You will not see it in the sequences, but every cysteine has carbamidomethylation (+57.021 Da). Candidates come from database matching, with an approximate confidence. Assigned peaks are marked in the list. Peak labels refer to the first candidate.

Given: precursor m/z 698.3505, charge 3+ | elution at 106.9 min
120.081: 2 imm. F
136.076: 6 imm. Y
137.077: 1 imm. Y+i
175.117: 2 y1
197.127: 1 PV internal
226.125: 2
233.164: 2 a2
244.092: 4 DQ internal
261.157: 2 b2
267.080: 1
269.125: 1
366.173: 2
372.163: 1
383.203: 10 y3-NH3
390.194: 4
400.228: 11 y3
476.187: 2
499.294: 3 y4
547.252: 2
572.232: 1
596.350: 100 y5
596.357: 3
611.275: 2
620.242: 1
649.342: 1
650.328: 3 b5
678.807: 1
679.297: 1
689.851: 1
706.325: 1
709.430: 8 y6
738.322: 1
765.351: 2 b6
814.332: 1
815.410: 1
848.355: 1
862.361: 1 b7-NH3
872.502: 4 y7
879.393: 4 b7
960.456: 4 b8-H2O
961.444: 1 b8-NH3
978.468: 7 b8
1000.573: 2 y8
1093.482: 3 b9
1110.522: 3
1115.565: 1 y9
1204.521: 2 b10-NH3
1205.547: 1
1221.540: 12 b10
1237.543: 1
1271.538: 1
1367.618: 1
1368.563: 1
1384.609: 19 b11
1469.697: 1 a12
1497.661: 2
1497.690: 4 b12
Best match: IFELM(+15.99)DNVDQYIPVPQR 0.99
Mods: oxidation on M5 | Error: -0.1 ppm | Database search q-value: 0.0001 | Order not shown by the fragments: I1-F2, E3-M5, P15-Q16

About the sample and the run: Proteins were digested with trypsin. Measured on TripleTOF 5600.